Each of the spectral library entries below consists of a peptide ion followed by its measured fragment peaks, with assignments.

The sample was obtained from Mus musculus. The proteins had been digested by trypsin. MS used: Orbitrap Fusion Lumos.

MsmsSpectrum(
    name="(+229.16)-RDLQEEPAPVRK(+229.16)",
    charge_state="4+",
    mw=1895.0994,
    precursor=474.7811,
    peak_list=[(102.0549, 4, "imm. E"), (141.1020, 2), (148.0160, 3), (169.1333, 3), (175.1187, 6), (188.1593, 5), (230.1699, 51, "cleaved tag"), (241.0815, 2), (273.2121, 3), (276.1662, 4), (301.2069, 2), (356.2387, 5, "y4-NH3^2"), (366.7363, 3), (371.7234, 6, "b4^2"), (376.2753, 20, "y1"), (429.3127, 7), (447.3123, 11), (484.2710, 16, "b2-NH3"), (501.2975, 12, "b2"), (515.3496, 7, "y2-NH3"), (518.3494, 11), (539.3293, 7), (589.3856, 8), (597.3551, 7, "b3-NH3"), (614.3812, 4, "b3"), (614.4180, 4, "y3-NH3"), (624.3885, 3), (648.3096, 3), (690.4338, 4), (691.8657, 2), (711.4703, 7, "y4-NH3"), (714.4471, 4), (719.4677, 4), (725.4130, 4, "b4-NH3"), (728.4963, 5, "y4"), (739.4625, 4), (790.5047, 5), (791.5057, 13), (793.3920, 2), (799.5347, 2, "y5"), (819.4756, 4), (843.4875, 10, "a5"), (854.4549, 3, "b5-NH3"), (871.4828, 13, "b5"), (896.5867, 28, "y6"), (948.5082, 8), (948.6307, 100), (972.5303, 14, "a6"), (1000.5249, 28, "b6"), (1007.6181, 3, "y7-H2O"), (1025.6288, 3, "y7"), (1091.6396, 2), (1093.6444, 3), (1097.5776, 10, "b7"), (1140.6194, 5, "a8"), (1154.6726, 5, "y8"), (1168.6150, 16, "b8"), (1248.7690, 14), (1265.6990, 4, "y9-NH3"), (1403.8805, 3), (1421.8916, 21), (1538.8469, 17), (1721.9573, 3), (1738.9799, 8)]
)
How sure: very high

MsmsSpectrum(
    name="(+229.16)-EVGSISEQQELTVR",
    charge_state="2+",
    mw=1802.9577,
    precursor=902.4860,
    peak_list=[(158.0922, 11, "y1-NH3"), (173.1280, 10, "internal SI-CO"), (175.1185, 56, "y1"), (175.1557, 7), (188.1592, 13), (196.4734, 6), (201.1229, 8, "internal SI"), (215.1386, 8, "internal LT"), (217.0813, 9, "internal SE"), (224.8831, 6), (227.0393, 6), (230.1697, 100, "cleaved tag"), (240.0972, 10), (248.1803, 10), (257.1240, 7, "internal QQ"), (260.4515, 7), (261.8999, 7), (303.5617, 6), (331.2171, 42, "a1"), (345.1405, 11, "internal SEQ"), (358.2091, 12, "y3-NH3"), (358.2263, 9), (359.2121, 82, "b1"), (368.1551, 7, "internal EQQ-H2O"), (376.2754, 16), (386.1666, 8, "internal EQQ"), (430.2854, 19, "a2"), (458.2805, 31, "b2"), (486.3032, 7), (488.3187, 31, "y4"), (515.3025, 21, "b3"), (530.2781, 7), (530.3501, 9), (558.3444, 18), (574.3386, 11, "a4"), (584.3205, 10, "b4-H2O"), (602.3345, 33, "b4"), (606.4214, 7), (658.8264, 8), (671.4290, 10), (687.4235, 19, "a5"), (697.4082, 8, "b5-H2O"), (715.4182, 26, "b5"), (745.4207, 8, "y6"), (802.4502, 21, "b6"), (873.4787, 24, "y7"), (893.4794, 36, "prec-H2O^2"), (913.4826, 10, "b7-H2O"), (931.4918, 32, "b7"), (948.5214, 7), (1002.5203, 10, "y8"), (1059.5480, 19, "b8"), (1089.5520, 36, "y9"), (1121.2767, 9), (1187.6107, 20, "b9"), (1226.3851, 7), (1289.6700, 20, "y11"), (1316.6559, 21, "b10"), (1346.6903, 64, "y12"), (1445.7599, 45, "y13"), (1574.8043, 14), (1629.8135, 10), (1646.8409, 55), (1673.2462, 8)]
)
How sure: very high